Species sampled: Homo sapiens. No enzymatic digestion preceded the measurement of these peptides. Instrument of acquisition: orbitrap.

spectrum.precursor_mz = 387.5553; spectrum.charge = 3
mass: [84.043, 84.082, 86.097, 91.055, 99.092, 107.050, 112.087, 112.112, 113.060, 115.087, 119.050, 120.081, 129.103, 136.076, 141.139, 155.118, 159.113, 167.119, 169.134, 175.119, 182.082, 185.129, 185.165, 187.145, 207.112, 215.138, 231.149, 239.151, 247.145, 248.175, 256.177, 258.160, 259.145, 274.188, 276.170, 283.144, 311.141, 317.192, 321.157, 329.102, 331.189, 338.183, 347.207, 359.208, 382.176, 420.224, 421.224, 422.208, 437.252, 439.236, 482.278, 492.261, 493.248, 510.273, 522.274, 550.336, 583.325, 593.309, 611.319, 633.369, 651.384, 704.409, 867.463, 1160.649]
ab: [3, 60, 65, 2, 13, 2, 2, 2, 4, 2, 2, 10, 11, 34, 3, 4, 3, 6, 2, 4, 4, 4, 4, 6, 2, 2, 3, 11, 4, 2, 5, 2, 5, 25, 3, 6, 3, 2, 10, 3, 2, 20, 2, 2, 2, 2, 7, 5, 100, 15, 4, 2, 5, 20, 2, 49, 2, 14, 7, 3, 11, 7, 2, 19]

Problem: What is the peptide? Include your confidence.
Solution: KFYATLVRY
Assignment confidence: 0.99

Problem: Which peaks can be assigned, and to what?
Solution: {"84.082": "imm K-NH3", "86.097": "imm L/I", "112.087": "imm R-NH3", "120.081": "imm F", "136.076": "imm Y", "182.082": "y1", "187.145": "internal TL-CO", "215.138": "internal TL", "248.175": "a2", "256.177": "internal VR", "258.160": "b2-H2O", "259.145": "b2-NH3", "276.170": "b2", "283.144": "internal FY-CO", "311.141": "internal FY", "317.192": "y5-H2O(2+)", "321.157": "y2-NH3", "338.183": "y2", "382.176": "internal FYA", "420.224": "y3-NH3", "421.224": "b3-H2O", "422.208": "b3-NH3", "437.252": "y3", "439.236": "b3", "482.278": "a4", "492.261": "b4-H2O", "493.248": "b4-NH3", "510.273": "b4", "550.336": "y4", "583.325": "a5", "593.309": "b5-H2O", "611.319": "b5", "633.369": "y5-H2O", "651.384": "y5", "704.409": "y6-H2O", "1160.649": "parent"}

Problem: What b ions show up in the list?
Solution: b2, b3, b4 and b5.

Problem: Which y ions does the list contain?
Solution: y1, y2, y3, y4 and y5.